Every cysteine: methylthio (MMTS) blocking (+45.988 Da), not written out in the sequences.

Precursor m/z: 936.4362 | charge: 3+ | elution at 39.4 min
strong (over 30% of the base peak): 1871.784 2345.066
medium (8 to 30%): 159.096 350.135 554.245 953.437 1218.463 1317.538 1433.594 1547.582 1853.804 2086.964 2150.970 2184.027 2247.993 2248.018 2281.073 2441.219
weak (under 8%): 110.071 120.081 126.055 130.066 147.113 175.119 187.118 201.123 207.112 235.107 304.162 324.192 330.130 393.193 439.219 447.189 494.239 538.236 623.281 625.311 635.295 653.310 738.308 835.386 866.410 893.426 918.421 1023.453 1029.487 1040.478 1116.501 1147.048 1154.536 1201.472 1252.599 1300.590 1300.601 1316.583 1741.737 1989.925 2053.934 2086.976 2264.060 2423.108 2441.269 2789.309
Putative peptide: SFDIPPPPM(ox)DKEHPYYQNISMER
P(correct): 65%
Alternatives: SFDIPPPPMDKEHPYYQNISM(ox)ER (confidence 30%)
From protein: Phosphoglycerate mutase (EOD39_19926, A0A444UWU5) | Residues: 119-141 | Measured neutral mass: 2806.287 Da
Assignments, assuming the first: 2345.066 -> y19; 2281.073 -> y19-CH4SO; 350.135 -> b3; 2150.970 -> y17; 2248.018 -> y18; 2086.964 -> y17-CH4SO; 2184.027 -> y18-CH4SO; 175.119 -> y1; 207.112 -> a2; 2053.934 -> y16; 110.071 -> imm(H); 235.107 -> b2; 1989.925 -> y16-CH4SO; 1300.601 -> y10; 1040.478 -> y8; 120.081 -> imm(F); 439.219 -> y7++; 304.162 -> y2; 1023.453 -> y8-NH3

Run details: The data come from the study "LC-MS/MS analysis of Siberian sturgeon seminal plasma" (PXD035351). Taxonomy: Acipenser baerii. Conditions of this sample: material: seminal plasma; treatment: LH-RH injection. Cleaved with trypsin. Acquired on Orbitrap Exploris 480.